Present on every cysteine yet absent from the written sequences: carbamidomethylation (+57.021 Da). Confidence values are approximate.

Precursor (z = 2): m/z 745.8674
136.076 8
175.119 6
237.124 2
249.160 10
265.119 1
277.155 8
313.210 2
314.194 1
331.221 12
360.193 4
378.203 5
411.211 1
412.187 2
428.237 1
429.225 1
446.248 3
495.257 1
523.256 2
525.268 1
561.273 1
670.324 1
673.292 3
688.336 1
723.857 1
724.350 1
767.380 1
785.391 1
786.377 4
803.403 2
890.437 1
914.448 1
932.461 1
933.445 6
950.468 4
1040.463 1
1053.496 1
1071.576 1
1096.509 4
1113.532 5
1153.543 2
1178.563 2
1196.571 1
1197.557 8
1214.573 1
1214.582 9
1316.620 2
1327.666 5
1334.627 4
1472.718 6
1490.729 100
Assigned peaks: 175.119 y1+ | 331.221 y2+ | 446.248 y3+ | 561.273 y4+ | 803.403 y6+ | 950.468 y7+ | 1113.532 y8+ | 1214.582 y9+ | 1327.666 y10+ | 277.155 b2+ | 378.203 b3+ | 688.336 b5+ | 1316.620 b10+ | 313.210 y2-H2O+ | 314.194 y2-NH3+ | 428.237 y3-H2O+ | 429.225 y3-NH3+ | 673.292 y5-NH3+ | 785.391 y6-H2O+ | 786.377 y6-NH3+ | 932.461 y7-H2O+ | 933.445 y7-NH3+ | 1096.509 y8-NH3+ | 1196.571 y9-H2O+ | 1197.557 y9-NH3+ | 360.193 b3-H2O+ | 523.256 b4-H2O+ | 670.324 b5-H2O+ | 249.160 a2+ | 1490.729 p+ | 237.124 TY-CO internal | 265.119 TY internal | 412.187 TYF internal | 525.268 LTYF internal | 136.076 Y immonium
Best match: YLTYFLEDDRR (99%)
Elemental formula: C68H99N17O21
Calculated monoisotopic mass: 1489.7201 Da
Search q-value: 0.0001
Observed mass: 1489.720 Da

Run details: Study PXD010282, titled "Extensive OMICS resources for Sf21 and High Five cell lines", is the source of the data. Species listed for the study: Spodoptera frugiperda and Trichoplusia ni. Sample details: strain: High Five; material: cells; extract: tryptic peptides, high pH reversed-phase prefractionated; method: MaxQuant Andromeda peak list, HCD FTMS. enzyme=trypsin. Processing: isotope clusters collapsed and converted to charge 1; other peaks left as measured.